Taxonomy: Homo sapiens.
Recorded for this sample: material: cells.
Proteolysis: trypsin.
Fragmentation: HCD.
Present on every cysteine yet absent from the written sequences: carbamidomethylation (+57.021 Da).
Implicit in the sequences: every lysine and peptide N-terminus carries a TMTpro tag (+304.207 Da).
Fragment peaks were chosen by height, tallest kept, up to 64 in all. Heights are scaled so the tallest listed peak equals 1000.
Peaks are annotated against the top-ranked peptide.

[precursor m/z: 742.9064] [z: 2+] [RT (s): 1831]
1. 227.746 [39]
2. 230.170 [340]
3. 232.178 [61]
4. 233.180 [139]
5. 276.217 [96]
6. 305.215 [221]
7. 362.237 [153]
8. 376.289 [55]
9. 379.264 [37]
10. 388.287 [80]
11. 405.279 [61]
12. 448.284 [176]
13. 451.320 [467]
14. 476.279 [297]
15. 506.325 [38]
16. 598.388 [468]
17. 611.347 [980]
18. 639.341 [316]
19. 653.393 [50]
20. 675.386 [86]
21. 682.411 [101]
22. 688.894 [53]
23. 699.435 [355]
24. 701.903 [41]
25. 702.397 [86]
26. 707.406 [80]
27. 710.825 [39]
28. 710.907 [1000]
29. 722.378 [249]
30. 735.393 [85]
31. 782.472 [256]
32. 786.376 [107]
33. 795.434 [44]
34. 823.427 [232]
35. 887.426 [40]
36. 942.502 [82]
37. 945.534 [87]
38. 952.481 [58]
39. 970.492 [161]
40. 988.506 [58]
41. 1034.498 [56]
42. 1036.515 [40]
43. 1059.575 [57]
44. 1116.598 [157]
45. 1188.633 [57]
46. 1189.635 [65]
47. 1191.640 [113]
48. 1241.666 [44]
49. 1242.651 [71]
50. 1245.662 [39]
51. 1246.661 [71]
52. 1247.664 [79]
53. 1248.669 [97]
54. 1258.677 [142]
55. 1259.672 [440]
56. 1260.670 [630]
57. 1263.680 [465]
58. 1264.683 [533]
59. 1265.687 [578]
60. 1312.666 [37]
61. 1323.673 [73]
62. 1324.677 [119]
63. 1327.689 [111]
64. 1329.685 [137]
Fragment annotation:
- y1, 451.320
- y2, 598.388
- y3, 699.435
- b1, 362.237
- b2, 476.279
- b3, 639.341
- b4, 786.376
- b5, 887.426
- b6, 1034.498
- y3-17, 682.411
- y4-64, 782.472
- y5-64, 945.534
- y6-64, 1059.575
- b4-64, 722.378
- b5-64, 823.427
- b6-64, 970.492
- a2, 448.284
- a3, 611.347
- precursor-64(2+), 710.907
- intact tag, 305.215
Peptide: GNYM[+15.9949]TFK, probability 0.99
Chemical formula: C55[13C]14H107N11[15N]4O18S
Theoretical neutral mass: 1483.7990 Da
Bonds covered: 6 of 6
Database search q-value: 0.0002
Order not fixed by the main ion series: none